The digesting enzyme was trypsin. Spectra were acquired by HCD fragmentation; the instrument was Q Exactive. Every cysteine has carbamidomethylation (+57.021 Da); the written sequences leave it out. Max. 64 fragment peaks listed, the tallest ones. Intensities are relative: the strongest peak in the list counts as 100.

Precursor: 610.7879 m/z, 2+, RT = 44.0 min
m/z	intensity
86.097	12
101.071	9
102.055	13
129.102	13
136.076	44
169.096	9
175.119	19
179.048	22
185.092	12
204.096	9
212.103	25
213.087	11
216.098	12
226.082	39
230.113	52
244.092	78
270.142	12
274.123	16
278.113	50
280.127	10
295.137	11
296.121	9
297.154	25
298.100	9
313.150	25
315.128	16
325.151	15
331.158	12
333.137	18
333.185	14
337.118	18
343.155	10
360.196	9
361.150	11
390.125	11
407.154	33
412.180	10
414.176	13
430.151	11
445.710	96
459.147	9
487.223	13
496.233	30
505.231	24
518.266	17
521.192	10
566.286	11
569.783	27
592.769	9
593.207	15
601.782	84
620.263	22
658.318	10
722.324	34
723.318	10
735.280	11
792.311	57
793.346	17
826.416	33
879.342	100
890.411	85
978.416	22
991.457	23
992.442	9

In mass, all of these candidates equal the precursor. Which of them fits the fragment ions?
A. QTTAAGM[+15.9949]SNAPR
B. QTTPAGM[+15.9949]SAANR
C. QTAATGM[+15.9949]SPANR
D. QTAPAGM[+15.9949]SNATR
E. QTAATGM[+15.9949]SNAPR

Option B.

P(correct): 0.99
Assignments:
- 101.071: a(1)
- 175.119: y(1)
- 212.103: b(2)-H2O
- 213.087: b(2)-NH3
- 230.113: b(2)
- 270.142: TPA internal
- 313.150: b(3)-H2O
- 331.158: b(3)
- 360.196: y(3)
- 445.710: y(9)++
- 487.223: y(10)-H2O++
- 496.233: y(10)++
- 518.266: y(5)
- 601.782: parent-H2O++
- 722.324: y(7)
- 826.416: y(9)-CH4SO
- 890.411: y(9)
- 991.457: y(10)